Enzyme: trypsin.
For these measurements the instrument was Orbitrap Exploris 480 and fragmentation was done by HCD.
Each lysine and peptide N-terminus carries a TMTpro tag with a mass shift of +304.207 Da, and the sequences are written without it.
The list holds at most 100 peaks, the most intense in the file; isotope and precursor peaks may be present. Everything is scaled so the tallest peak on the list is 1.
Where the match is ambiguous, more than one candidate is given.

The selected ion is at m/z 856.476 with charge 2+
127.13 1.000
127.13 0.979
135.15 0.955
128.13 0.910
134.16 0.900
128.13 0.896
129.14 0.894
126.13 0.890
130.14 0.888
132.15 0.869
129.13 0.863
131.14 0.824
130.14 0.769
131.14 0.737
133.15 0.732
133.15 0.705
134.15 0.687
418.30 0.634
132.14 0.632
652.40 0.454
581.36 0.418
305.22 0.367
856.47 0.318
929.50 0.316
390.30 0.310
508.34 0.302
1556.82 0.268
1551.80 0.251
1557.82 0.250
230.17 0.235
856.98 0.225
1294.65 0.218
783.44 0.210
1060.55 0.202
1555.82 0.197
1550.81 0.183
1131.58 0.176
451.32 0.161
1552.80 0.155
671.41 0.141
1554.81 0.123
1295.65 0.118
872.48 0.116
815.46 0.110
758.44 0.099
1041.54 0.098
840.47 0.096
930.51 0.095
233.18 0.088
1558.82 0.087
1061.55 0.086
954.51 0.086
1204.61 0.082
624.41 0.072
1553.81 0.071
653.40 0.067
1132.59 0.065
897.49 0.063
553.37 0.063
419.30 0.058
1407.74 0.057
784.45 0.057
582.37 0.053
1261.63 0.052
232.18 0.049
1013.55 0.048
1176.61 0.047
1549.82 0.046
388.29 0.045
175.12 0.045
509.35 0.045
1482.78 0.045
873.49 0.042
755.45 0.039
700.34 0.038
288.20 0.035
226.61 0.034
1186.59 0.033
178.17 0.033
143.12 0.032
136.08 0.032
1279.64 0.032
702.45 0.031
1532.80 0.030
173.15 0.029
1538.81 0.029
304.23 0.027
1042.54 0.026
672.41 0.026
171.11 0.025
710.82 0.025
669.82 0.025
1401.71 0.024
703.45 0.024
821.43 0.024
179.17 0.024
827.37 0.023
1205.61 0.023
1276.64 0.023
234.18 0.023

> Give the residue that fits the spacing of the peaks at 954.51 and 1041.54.
Delta = 87.03; match: serine (S) (residue mass 87.03).

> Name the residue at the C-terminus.
K, that is, lysine.

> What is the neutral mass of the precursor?
It is 1710.937 Da, since (m/z − 1.00728) × 2 gives that value.

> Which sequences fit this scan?
IYAMGGGSYGK
Reliability: confident
Other possibilities: -

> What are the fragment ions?
reporter ion 127.13, reporter ion 127.13, reporter ion 135.15, reporter ion 128.13, reporter ion 134.16, reporter ion 128.13, reporter ion 129.14, reporter ion 126.13, reporter ion 130.14, reporter ion 132.15, reporter ion 129.13, reporter ion 131.14, reporter ion 130.14, reporter ion 131.14, reporter ion 133.15, reporter ion 133.15, reporter ion 134.15, b1 418.30, reporter ion 132.14, b3 652.40, b2 581.36, intact tag 305.22, p^2 856.47, y7 929.50, a1 390.30, y2 508.34, p^2 13C 856.98, y10 1294.65, b4 783.44, y8 1060.55, y9 1131.58, y1 451.32, y3 671.41, y10 13C 1295.65, y6 872.48, y5 815.46, y4 758.44, b8 1041.54, b5 840.47, y7 13C 930.51, y8 13C 1061.55, b7 954.51, b9 1204.61, a3 624.41, b3 13C 653.40, y9 13C 1132.59, b6 897.49, a2 553.37, b1 13C 419.30, b4 13C 784.45, b2 13C 582.37, b10 1261.63, a8 1013.55, a9 1176.61, y2 13C 509.35, y6 13C 873.49, a4 755.45, b9-H2O 1186.59, immonium Y 136.08, b8 13C 1042.54, y3 13C 672.41, b9 13C 1205.61, y10-H2O 1276.64

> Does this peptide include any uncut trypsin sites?
No missed cleavages.